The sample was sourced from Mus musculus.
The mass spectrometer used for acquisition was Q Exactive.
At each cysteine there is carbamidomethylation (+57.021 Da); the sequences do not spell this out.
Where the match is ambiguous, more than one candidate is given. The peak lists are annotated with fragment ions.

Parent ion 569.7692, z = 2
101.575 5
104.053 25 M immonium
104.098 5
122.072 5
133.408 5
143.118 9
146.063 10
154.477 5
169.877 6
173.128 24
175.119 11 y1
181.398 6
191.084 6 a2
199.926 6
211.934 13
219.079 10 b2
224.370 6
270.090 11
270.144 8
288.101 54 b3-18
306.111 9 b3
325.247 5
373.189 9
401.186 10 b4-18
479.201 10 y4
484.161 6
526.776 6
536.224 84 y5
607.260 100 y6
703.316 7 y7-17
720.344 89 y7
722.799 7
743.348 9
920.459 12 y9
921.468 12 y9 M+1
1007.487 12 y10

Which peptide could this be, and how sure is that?
MSSILAGGSCR, 99%

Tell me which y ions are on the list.
y1, y4, y5, y6, y7, y9 and y10.

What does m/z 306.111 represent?
What appears at m/z 306.111 is b3, namely the first 3 residues (MSS), charge 1+.

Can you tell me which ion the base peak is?
The annotation at m/z 607.260 is y6, which stands for the last 6 residues (AGGSCR), charge 1+.

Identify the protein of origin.
Keratin, type I cytoskeletal 14 (Krt14, Q61781), residues 27 to 37; the same sequence is also encoded elsewhere (other genes: 1).